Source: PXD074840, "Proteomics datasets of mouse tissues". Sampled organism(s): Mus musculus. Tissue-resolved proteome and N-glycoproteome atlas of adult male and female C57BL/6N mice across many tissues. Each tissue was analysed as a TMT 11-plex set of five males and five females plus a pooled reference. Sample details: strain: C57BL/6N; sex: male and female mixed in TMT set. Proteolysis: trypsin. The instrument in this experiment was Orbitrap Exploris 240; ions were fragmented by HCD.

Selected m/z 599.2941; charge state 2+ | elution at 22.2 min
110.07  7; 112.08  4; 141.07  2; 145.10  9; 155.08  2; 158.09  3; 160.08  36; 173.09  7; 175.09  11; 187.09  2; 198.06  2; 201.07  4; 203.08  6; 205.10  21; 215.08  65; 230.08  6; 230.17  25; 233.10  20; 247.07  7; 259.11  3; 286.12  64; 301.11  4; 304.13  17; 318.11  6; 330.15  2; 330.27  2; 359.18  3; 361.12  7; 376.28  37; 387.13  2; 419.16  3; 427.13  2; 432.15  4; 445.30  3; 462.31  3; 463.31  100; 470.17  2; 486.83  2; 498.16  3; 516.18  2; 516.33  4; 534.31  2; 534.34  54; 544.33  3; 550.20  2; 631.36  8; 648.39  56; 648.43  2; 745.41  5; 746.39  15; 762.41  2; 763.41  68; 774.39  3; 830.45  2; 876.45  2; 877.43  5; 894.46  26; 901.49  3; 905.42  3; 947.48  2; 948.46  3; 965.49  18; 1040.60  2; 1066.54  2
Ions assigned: {"y(2)": 463.31, "y(5)": 763.41, "b(2)-H2O": 215.08, "b(3)-H2O": 286.12, "y(4)": 648.39, "y(3)": 534.34, "y(1)": 376.28, "y(6)": 894.46, "whole tag": 230.17, "a(2)": 205.10, "b(2)": 233.10, "y(7)": 965.49, "b(3)": 304.13, "y(5)-NH3": 746.39, "AM-CO internal": 175.09, "TA-CO internal": 145.10, "y(4)-NH3": 631.36, "TA internal": 173.09, "MD internal": 247.07, "MDN internal": 361.12, "AM internal": 203.08, "DN internal": 230.08, "AMD internal": 318.11, "y(5)-H2O": 745.41, "y(6)-NH3": 877.43, "DNA internal": 301.11, "AMDN internal": 432.15, "y(3)-H2O": 516.33, "TAMD internal": 419.16, "y(2)-H2O": 445.30, "y(7)-NH3": 948.46, "b(5)": 550.20, "TA-H2O internal": 155.08, "y(7)-H2O": 947.48, "y(6)-H2O": 876.45, "y(8)": 1066.54}
Proposed peptide: MTAMDNASK[TMT6plex] (prob. 0.99)
Modified residues: a TMT 6/10/11-plex tag on K9
Formula: C45[13C]4H85N12[15N]O17S2
Calculated monoisotopic mass: 1196.5732 Da
Precursor error: +0.3 ppm
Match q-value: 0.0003
From protein: ATP synthase F(1) complex subunit gamma, mitochondrial (Atp5f1c, Q91VR2)
Taxon: Mus musculus